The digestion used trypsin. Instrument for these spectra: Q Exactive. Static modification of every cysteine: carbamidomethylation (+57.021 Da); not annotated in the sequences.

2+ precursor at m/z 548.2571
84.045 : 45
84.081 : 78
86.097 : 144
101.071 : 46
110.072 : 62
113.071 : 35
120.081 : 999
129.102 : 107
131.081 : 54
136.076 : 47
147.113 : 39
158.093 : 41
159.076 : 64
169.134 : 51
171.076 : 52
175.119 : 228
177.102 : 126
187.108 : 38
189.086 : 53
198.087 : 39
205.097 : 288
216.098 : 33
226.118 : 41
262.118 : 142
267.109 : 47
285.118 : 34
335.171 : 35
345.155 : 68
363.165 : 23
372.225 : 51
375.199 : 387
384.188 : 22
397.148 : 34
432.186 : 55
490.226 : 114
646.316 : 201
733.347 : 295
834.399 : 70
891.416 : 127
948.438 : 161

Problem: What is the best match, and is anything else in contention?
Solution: FGGTSVGN(+0.98)AER - 0.99

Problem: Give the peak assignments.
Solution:
175.119: y1
375.199: y3
490.226: y4
646.316: y6
733.347: y7
834.399: y8
891.416: y9
948.438: y10
205.097: b2
262.118: b3
363.165: b4
158.093: y1-NH3
345.155: b4-H2O
432.186: b5-H2O
177.102: a2
335.171: a4
131.081: GT-CO internal
159.076: GT internal
171.076: TS-H2O internal
187.108: SV internal
189.086: TS internal
198.087: GGT-H2O internal
216.098: GGT internal
84.045: imm(E-H2O)
120.081: imm(F)